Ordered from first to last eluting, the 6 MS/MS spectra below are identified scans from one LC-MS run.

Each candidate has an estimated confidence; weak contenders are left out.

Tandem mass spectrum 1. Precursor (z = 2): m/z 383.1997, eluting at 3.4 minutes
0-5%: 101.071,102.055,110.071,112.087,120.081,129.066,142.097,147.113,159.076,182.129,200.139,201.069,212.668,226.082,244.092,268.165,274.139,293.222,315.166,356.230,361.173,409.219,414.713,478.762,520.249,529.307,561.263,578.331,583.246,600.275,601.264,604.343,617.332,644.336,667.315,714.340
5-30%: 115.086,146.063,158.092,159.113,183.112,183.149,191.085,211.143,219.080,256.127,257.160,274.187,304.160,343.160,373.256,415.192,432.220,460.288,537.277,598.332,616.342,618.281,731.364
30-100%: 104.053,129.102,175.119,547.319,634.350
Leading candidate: MSSSVVR (secure, 99%)
Fragment matches:
104.053: M immonium
112.087: R-NH3 immonium
158.092: y1-NH3
175.119: y1
191.085: a2
201.069: b2-H2O
219.080: b2
256.127: internal SSV-H2O
257.160: y2-NH3
274.139: internal SSV
274.187: y2
356.230: y3-NH3
361.173: internal SSSV
373.256: y3
460.288: y4
529.307: y5-H2O
547.319: y5
616.342: y6-H2O
634.350: y6

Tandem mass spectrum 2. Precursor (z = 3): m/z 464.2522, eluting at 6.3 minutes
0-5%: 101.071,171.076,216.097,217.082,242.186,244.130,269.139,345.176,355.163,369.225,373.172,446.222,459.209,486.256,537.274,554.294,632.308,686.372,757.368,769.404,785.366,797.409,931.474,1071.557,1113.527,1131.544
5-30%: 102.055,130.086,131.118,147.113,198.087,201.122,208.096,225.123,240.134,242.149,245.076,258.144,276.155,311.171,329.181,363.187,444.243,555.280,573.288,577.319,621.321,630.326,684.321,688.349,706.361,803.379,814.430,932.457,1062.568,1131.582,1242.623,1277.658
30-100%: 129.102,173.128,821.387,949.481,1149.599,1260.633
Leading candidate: IQSLKDEITSEK (secure, 99%)
Fragment matches:
101.071: Q immonium
102.055: E immonium
129.102: y1-H2O
130.086: y1-NH3
147.113: y1
173.128: internal SL-CO
198.087: internal QS-H2O
201.122: internal SL
216.097: internal QS
217.082: internal SE
225.123: b2-NH3
242.149: b2
242.186: internal LK
244.130: internal KD
245.076: internal DE
258.144: y2-H2O
276.155: y2
311.171: b3-H2O
329.181: b3
345.176: y3-H2O
355.163: internal KDE-H2O
363.187: y3
373.172: internal KDE
444.243: internal SLKD
446.222: y4-H2O
459.209: internal DEIT
486.256: internal LKDE
577.319: y5
630.326: y11-H2O++
688.349: y6-H2O
706.361: y6
797.409: b7-NH3
803.379: y7-H2O
814.430: b7
821.387: y7
931.474: y8-H2O
932.457: y8-NH3
949.481: y8
1062.568: y9
1131.582: y10-H2O
1149.599: y10
1260.633: y11-NH3
1277.658: y11

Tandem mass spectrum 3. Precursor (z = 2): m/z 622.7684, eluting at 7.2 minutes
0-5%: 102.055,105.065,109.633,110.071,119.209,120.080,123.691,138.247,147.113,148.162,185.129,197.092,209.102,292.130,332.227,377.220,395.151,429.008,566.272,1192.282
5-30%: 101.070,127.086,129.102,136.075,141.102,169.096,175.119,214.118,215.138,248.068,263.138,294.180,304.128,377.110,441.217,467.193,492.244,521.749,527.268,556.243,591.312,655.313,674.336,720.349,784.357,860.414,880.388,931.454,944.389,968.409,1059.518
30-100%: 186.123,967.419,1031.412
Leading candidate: NVSC(+57.02)EVDM(+15.99)FK (secure, 99%)
Fragment matches:
102.055: E immonium
120.080: F immonium
129.102: y1-H2O
147.113: y1
186.123: a2
197.092: b2-NH3
214.118: b2
248.068: internal SC(+57.02)
294.180: y2
377.110: internal SC(+57.02)E
377.220: y3-CH4SO
441.217: y3
492.244: y4-CH4SO
556.243: y4
591.312: y5-CH4SO
655.313: y5
784.357: y6
880.388: y7-CH4SO
944.389: y7
967.419: y8-CH4SO
1031.412: y8

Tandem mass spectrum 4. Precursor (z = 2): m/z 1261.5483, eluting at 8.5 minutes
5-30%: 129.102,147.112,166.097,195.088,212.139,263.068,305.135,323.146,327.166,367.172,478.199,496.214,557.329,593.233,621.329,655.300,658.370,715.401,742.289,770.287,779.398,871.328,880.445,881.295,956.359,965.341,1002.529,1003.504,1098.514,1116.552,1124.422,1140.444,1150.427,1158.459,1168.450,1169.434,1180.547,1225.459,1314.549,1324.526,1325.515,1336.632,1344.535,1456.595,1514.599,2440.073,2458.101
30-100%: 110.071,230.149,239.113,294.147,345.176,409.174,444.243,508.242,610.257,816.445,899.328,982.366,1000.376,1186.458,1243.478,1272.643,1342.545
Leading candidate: HTQENC(+57.02)ETWGVNGETGTLVDM(+15.99)K (secure, 99%)
Fragment matches:
110.071: H immonium
129.102: y1-H2O
147.112: y1
230.149: y2-CH4SO
239.113: b2
263.068: internal DM(+15.99)
294.147: y2
345.176: y3-CH4SO
367.172: b3
409.174: y3
444.243: y4-CH4SO
478.199: b4-H2O
496.214: b4
508.242: y4
557.329: y5-CH4SO
593.233: b5-NH3
610.257: b5
621.329: y5
715.401: y7-CH4SO
742.289: a6
770.287: b6
779.398: y7
816.445: y8-CH4SO
871.328: a7
880.445: y8
899.328: b7
982.366: b8-H2O
1000.376: b8
1116.552: y11-CH4SO
1158.459: a9
1168.450: b9-H2O
1169.434: b9-NH3
1180.547: y11
1186.458: b9
1225.459: b10-H2O
1243.478: b10
1272.643: y13-CH4SO
1314.549: a11
1324.526: b11-H2O
1325.515: b11-NH3
1336.632: y13
1342.545: b11
1456.595: b12

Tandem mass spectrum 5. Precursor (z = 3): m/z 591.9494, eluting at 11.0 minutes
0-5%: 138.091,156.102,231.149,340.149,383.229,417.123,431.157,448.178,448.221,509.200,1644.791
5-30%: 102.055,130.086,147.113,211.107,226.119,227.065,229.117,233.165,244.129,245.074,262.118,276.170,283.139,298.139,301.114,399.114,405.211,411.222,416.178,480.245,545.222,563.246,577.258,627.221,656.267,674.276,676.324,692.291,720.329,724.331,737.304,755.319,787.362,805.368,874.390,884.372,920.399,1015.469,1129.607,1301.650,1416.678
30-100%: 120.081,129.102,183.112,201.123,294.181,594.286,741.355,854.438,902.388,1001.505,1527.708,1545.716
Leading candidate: EVEDGDKFIFNGEFK (secure, 99%)
Fragment matches:
102.055: a1
120.081: F immonium
129.102: y1-H2O
130.086: y1-NH3
147.113: y1
201.123: a2
211.107: b2-H2O
227.065: internal ED-H2O
229.117: b2
244.129: internal DK
245.074: internal ED
262.118: internal FN
276.170: y2-H2O
294.181: y2
301.114: internal NGE
340.149: b3-H2O
405.211: y3-H2O
416.178: internal DGDK
417.123: internal EDGD
448.221: internal GDKF
480.245: y4
577.258: y5-NH3
594.286: y5
627.221: b6-H2O
724.331: y6-NH3
741.355: y6
755.319: b7-H2O
805.368: b14-H2O++
854.438: y7
902.388: b8-H2O
920.399: b8
1001.505: y8
1015.469: b9-H2O
1129.607: y9
1301.650: y11
1416.678: y12
1527.708: y13-H2O
1545.716: y13
1644.791: y14

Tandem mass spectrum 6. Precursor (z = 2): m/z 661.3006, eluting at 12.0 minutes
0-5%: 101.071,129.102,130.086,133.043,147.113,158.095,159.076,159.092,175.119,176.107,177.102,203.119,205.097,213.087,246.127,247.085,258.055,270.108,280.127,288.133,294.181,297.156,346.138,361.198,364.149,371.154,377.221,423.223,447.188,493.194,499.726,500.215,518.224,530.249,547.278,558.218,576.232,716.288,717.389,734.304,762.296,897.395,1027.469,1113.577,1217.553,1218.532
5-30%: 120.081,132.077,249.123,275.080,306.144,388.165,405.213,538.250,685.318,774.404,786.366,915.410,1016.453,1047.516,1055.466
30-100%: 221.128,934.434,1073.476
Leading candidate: NC(+57.02)LC(+57.02)GGLWWR (secure, 99%)
Fragment matches:
133.043: C(cam) immonium
158.095: y1-NH3
159.092: W immonium
175.119: y1
247.085: a2
258.055: b2-NH3
275.080: b2
361.198: y2
388.165: b3
530.249: y3-NH3
547.278: y3
717.389: y5
774.404: y6
934.434: y7
1047.516: y8

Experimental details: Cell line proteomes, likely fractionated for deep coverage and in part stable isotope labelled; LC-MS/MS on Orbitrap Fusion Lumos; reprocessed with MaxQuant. Digested with trypsin. The instrument in this experiment was Orbitrap Fusion Lumos.